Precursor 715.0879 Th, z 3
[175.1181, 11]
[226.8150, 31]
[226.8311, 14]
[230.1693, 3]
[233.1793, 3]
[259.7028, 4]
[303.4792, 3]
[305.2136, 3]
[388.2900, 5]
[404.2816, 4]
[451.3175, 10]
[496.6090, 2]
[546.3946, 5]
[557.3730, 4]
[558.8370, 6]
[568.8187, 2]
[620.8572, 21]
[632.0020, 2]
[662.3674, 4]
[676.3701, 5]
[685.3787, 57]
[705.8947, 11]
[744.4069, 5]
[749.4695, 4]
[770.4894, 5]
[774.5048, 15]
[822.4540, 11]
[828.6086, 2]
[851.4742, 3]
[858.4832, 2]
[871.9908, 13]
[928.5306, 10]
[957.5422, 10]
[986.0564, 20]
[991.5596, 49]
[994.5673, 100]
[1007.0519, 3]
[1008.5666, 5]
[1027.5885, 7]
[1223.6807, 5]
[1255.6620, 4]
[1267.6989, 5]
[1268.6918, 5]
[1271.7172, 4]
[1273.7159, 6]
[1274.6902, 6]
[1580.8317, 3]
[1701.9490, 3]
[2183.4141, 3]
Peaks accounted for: 175.1181 y1+; 305.2136 cleaved tag; 546.3946 b2+; 557.3730 y5+; 558.8370 b7++; 620.8572 y12++; 676.3701 y13-H2O++; 685.3787 y13++; 744.4069 b11++; 770.4894 y7+; 774.5048 b4+; 822.4540 b13++; 871.9908 b14++; 928.5306 b15++; 1027.5885 y10+; 1223.6807 y12-NH3+; 1580.8317 y15-NH3+
Peptide matches: {"K[+304.2071]LLDEGRAGENVGVLLR": 0.50, "[+304.2071]-KLLDEGRAGENVGVLLR": 0.45}
Precursor neutral mass: 2142.242 Da

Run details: Proteins were cut into peptides with trypsin. Acquisition was done on Orbitrap Fusion Lumos.